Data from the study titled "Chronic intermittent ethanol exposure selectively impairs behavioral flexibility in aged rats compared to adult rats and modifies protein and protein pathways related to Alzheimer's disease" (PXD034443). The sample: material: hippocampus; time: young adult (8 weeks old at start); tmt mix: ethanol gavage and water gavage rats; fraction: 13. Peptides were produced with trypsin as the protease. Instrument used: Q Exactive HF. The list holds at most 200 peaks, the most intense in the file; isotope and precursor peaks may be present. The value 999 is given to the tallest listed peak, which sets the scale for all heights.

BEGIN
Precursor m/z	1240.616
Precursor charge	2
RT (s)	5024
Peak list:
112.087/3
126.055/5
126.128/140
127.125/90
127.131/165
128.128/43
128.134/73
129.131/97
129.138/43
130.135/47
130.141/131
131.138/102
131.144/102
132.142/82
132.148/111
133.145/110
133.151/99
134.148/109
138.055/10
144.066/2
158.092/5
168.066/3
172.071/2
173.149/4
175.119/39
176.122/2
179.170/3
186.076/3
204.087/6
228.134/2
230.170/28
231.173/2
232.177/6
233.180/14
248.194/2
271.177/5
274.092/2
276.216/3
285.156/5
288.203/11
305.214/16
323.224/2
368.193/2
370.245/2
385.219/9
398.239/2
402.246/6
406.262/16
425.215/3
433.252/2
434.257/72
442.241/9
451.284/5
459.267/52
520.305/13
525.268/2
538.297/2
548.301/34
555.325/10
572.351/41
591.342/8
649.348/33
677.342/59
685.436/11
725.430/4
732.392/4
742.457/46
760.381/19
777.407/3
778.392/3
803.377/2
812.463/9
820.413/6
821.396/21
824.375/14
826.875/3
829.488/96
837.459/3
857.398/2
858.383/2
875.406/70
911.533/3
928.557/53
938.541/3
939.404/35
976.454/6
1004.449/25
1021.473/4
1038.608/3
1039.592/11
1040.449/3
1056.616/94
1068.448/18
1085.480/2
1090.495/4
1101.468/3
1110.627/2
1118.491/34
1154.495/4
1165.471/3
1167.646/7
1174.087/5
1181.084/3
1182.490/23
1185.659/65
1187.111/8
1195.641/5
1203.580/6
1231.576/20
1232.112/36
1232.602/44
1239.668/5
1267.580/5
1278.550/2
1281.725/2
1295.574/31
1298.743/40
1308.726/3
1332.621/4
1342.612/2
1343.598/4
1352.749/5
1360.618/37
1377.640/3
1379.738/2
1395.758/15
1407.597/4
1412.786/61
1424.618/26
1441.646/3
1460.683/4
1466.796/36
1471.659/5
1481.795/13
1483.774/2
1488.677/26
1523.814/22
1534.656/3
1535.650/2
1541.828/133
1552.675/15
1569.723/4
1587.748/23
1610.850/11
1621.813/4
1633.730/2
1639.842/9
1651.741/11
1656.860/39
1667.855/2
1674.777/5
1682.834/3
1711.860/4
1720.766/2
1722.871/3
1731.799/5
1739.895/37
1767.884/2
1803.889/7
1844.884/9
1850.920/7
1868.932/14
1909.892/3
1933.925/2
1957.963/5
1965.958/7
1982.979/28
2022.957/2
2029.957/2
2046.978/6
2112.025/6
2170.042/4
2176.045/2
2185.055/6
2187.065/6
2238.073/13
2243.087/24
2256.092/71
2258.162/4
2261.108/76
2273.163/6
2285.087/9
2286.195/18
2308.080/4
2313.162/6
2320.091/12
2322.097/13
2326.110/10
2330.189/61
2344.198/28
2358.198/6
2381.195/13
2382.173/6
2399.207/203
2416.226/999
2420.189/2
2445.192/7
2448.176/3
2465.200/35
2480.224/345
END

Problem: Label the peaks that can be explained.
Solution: 112.087 imm(R-NH3), 126.128 tag reporter, 127.125 tag reporter, 127.131 tag reporter, 128.128 tag reporter, 128.134 tag reporter, 129.131 tag reporter, 129.138 tag reporter, 130.135 tag reporter, 130.141 tag reporter, 131.138 tag reporter, 131.144 tag reporter, 132.142 tag reporter, 132.148 tag reporter, 133.145 tag reporter, 133.151 tag reporter, 134.148 tag reporter, 158.092 y1-NH3, 175.119 y1, 176.122 y1 M+1, 271.177 y2-NH3, 285.156 int. IGN, 288.203 y2, 305.214 whole tag, 385.219 y3-NH3, 398.239 int. IIGN, 402.246 y3, 406.262 a1, 434.257 b1, 442.241 y4-NH3, 459.267 y4, 520.305 a2, 548.301 b2, 555.325 y5-NH3, 572.351 y5, 649.348 a3, 677.342 b3, 685.436 y6, 725.430 y7-NH3, 742.457 y7, 760.381 b4-CH4SO, 812.463 y8-NH3, 820.413 y15-NH3^2, 824.375 b4, 829.488 y8, 875.406 b5-CH4SO, 911.533 y9-NH3, 928.557 y9, 939.404 b5, 1004.449 b6-CH4SO, 1038.608 y10-H2O, 1039.592 y10-NH3, 1040.449 a6, 1056.616 y10, 1068.448 b6, 1118.491 b7-CH4SO, 1154.495 a7, 1165.471 b7-NH3, 1167.646 y11-H2O, 1182.490 b7, 1185.659 y11, 1231.576 b8-CH4SO, 1232.112 precursor-NH3^2, 1267.580 a8, 1278.550 b8-NH3, 1281.725 y12-NH3, 1295.574 b8, 1298.743 y12, 1360.618 b9-CH4SO, 1395.758 y13-NH3, 1407.597 b9-NH3, 1412.786 y13, 1424.618 b9, 1488.677 b10-CH4SO, 1523.814 y14-H2O, 1534.656 b10-H2O, 1535.650 b10-H2O M+1, 1541.828 y14, 1552.675 b10, 1587.748 b11-CH4SO, 1633.730 b11-H2O, 1639.842 y15-NH3, 1651.741 b11, 1656.860 y15, 1674.777 b12-CH4SO, 1720.766 b12-H2O, 1731.799 b13-CH4SO, 1739.895 y16-CH4SO, 1803.889 y16, 1844.884 b14-CH4SO, 1868.932 y17-CH4SO, 1957.963 b15-CH4SO, 1982.979 y18-CH4SO, 2029.957 y18-NH3, 2046.978 y18, 2480.224 precursor

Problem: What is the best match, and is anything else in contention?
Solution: [+304.2071]-ENEM[+15.9949]DENLEQVSGIIGNLR (prob. 99%)